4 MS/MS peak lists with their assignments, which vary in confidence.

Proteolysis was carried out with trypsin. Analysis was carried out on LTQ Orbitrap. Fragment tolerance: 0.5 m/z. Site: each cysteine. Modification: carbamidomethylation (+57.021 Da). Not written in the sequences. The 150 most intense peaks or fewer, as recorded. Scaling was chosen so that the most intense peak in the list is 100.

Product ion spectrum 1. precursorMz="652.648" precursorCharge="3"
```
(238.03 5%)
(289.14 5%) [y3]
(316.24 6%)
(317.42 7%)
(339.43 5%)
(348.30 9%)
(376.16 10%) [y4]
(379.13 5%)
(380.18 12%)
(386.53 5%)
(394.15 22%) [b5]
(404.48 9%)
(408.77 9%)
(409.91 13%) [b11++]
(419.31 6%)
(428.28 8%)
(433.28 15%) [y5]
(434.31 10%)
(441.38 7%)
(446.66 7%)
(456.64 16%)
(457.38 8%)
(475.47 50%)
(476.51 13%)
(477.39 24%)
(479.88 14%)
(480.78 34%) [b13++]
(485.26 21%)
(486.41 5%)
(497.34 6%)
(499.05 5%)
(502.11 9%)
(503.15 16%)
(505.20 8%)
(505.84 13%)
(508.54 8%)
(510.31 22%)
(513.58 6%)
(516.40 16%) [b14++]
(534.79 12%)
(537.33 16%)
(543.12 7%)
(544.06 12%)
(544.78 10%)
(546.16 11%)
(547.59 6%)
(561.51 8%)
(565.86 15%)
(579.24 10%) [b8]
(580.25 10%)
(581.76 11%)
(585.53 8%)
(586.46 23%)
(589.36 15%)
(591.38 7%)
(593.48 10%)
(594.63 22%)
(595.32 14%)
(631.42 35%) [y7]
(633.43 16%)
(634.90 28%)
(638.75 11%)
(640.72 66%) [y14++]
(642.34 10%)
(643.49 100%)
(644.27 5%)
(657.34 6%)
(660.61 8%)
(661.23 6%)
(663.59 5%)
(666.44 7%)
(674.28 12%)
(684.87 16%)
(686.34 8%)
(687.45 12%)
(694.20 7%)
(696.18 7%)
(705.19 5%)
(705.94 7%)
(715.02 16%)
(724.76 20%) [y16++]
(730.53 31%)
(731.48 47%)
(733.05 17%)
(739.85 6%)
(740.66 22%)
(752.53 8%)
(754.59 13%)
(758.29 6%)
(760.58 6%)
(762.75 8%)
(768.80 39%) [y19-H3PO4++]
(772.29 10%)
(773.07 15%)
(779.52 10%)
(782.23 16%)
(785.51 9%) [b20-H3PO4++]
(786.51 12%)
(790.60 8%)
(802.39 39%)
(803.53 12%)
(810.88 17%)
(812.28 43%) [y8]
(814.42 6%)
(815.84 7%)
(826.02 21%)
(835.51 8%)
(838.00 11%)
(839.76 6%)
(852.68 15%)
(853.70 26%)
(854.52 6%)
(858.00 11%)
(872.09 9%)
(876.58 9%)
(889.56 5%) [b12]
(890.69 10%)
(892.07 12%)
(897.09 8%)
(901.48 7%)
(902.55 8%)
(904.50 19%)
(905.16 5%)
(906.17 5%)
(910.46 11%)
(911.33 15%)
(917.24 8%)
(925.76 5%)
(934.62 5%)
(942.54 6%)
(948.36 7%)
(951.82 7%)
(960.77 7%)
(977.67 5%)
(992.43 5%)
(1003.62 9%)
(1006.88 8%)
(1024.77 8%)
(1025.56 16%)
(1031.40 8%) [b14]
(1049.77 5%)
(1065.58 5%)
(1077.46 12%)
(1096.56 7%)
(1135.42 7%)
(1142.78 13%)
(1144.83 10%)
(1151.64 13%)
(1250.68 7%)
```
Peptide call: GPPAAGGAPAAAAALT[Phospho]PTGSGGR (99%)
Bonds covered: 13 of 22
Residues whose order the peaks leave open: G1-A5, P17-T18, G21-R23

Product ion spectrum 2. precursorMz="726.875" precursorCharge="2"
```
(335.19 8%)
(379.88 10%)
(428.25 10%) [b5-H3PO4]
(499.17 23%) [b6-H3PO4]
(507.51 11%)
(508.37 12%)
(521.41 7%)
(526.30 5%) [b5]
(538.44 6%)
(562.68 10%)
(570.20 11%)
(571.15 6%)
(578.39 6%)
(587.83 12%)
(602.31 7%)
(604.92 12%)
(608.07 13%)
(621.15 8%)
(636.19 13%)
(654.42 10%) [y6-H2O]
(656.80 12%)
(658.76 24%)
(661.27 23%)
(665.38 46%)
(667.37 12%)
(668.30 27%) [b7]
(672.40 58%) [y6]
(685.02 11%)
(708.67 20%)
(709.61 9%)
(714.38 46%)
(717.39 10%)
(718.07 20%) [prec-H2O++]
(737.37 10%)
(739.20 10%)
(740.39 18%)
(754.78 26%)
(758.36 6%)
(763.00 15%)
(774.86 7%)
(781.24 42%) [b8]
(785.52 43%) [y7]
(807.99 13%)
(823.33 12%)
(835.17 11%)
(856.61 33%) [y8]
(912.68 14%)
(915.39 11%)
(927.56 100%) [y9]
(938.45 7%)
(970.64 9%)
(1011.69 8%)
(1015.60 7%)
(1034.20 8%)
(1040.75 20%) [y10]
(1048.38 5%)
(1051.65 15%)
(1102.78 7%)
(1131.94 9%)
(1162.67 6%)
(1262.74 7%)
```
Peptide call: S[Phospho]GSTLAALPSLLSR (70%); or SGS[Phospho]TLAALPSLLSR (20%); or another sequence or form (10%)

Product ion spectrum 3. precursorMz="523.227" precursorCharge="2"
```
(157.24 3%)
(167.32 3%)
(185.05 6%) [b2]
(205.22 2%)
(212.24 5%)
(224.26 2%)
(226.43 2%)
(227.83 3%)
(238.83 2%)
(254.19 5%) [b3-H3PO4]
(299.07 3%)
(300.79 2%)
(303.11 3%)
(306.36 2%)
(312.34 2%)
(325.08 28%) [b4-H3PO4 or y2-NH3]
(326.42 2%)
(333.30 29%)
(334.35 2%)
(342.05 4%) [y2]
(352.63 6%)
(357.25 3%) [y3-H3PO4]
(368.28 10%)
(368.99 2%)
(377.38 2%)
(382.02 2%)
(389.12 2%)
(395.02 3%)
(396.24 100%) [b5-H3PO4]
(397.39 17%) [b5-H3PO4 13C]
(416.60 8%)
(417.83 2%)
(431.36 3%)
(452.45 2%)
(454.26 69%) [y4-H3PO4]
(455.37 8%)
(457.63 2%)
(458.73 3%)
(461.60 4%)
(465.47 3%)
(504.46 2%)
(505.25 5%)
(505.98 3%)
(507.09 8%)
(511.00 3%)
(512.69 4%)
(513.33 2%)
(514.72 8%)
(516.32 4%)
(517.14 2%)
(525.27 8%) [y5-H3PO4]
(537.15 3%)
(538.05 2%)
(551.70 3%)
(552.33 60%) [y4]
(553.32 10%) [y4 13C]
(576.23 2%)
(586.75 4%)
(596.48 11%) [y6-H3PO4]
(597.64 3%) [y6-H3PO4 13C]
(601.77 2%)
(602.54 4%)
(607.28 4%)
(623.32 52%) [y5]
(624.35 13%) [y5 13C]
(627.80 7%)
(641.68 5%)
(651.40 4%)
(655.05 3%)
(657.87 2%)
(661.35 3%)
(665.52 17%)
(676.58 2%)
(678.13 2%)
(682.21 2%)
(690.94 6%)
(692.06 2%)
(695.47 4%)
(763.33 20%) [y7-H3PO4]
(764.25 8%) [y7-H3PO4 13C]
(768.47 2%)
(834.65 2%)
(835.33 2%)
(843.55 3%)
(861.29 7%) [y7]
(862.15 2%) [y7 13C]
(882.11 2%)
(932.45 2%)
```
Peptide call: LAS[Phospho]AAPLS[Phospho]R (99%)
Bonds covered: 4 of 8
Residues whose order the peaks leave open: L1-A2, S3-A4, P6-L7, S8-R9

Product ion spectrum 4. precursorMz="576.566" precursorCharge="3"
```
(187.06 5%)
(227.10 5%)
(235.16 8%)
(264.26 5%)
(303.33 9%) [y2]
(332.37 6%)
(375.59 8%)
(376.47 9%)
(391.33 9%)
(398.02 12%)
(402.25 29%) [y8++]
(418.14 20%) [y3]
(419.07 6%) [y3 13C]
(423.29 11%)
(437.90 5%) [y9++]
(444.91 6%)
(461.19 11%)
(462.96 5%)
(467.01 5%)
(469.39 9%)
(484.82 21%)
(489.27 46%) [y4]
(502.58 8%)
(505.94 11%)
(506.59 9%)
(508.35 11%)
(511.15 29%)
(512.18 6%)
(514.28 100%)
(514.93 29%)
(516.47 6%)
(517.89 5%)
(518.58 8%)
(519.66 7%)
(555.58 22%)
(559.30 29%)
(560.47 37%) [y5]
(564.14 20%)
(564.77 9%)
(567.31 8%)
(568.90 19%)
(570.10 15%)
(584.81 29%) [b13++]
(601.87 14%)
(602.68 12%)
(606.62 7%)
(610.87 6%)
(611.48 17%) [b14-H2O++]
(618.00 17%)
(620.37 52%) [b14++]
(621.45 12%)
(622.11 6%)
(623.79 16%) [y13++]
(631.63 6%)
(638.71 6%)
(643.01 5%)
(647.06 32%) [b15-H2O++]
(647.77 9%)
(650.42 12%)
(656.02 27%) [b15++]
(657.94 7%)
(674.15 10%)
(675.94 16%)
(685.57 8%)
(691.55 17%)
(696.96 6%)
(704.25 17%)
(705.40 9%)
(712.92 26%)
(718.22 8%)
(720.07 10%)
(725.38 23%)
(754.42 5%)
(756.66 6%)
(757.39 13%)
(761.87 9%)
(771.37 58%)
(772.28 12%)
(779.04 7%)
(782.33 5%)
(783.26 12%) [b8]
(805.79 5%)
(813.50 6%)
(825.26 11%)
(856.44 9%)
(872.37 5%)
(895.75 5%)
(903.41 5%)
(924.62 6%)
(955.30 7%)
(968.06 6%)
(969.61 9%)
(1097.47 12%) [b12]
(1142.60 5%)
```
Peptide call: AAS[Phospho]ATGEDAADGAAADQR (75%); or AASAT[Phospho]GEDAADGAAADQR (10%)